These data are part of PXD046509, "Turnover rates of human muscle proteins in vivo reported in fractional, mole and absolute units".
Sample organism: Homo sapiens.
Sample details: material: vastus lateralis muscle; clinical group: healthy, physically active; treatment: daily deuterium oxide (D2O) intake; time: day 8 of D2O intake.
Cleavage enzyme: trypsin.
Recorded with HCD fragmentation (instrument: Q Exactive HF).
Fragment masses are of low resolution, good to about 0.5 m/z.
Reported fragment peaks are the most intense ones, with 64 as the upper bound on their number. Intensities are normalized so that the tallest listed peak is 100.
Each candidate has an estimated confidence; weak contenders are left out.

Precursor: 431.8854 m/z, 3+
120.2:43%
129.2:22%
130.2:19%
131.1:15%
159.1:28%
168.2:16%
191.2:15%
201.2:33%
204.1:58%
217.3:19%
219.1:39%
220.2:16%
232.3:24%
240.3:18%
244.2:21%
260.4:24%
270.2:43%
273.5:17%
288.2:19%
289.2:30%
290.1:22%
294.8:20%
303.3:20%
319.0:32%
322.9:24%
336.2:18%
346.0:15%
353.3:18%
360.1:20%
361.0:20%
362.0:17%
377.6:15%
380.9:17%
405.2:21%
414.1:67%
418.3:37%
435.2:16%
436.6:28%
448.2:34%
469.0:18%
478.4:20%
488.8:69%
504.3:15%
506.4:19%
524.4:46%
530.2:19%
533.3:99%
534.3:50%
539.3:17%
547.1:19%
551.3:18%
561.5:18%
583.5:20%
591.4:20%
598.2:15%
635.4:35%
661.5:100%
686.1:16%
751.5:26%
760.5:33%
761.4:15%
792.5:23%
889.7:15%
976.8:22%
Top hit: VFASEVKDEGGR - very high, 99%
Molecular formula: C55H88N16O20
Calculated monoisotopic mass: 1292.6361 Da
Precursor mass error: -1.3 ppm
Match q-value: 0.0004
Protein's organism: Homo sapiens
Neutral mass: 1292.634 Da
Stretches of unproven order: G11-R12
Matched peaks:
120.2:43% <F immonium>
129.2:22% <unassigned>
130.2:19% <unassigned>
131.1:15% <unassigned>
159.1:28% <unassigned>
168.2:16% <unassigned>
191.2:15% <unassigned>
201.2:33% <unassigned>
204.1:58% <unassigned>
217.3:19% <unassigned>
219.1:39% <a(2)+>
220.2:16% <unassigned>
232.3:24% <y(2)+>
240.3:18% <unassigned>
244.2:21% <unassigned>
260.4:24% <unassigned>
270.2:43% <unassigned>
273.5:17% <unassigned>
288.2:19% <unassigned>
289.2:30% <y(3)+>
290.1:22% <unassigned>
294.8:20% <unassigned>
303.3:20% <unassigned>
319.0:32% <unassigned>
322.9:24% <unassigned>
336.2:18% <unassigned>
346.0:15% <unassigned>
353.3:18% <unassigned>
360.1:20% <unassigned>
361.0:20% <unassigned>
362.0:17% <unassigned>
377.6:15% <unassigned>
380.9:17% <y(7)++>
405.2:21% <b(4)+>
414.1:67% <unassigned>
418.3:37% <y(4)+>
435.2:16% <unassigned>
436.6:28% <unassigned>
448.2:34% <unassigned>
469.0:18% <unassigned>
478.4:20% <unassigned>
488.8:69% <y(9)++>
504.3:15% <unassigned>
506.4:19% <unassigned>
524.4:46% <y(10)++>
530.2:19% <unassigned>
533.3:99% <y(5)+>
534.3:50% <unassigned>
539.3:17% <unassigned>
547.1:19% <unassigned>
551.3:18% <unassigned>
561.5:18% <unassigned>
583.5:20% <unassigned>
591.4:20% <unassigned>
598.2:15% <y(11)++>
635.4:35% <unassigned>
661.5:100% <y(6)+>
686.1:16% <unassigned>
751.5:26% <unassigned>
760.5:33% <y(7)+>
761.4:15% <unassigned>
792.5:23% <unassigned>
889.7:15% <unassigned>
976.8:22% <unassigned>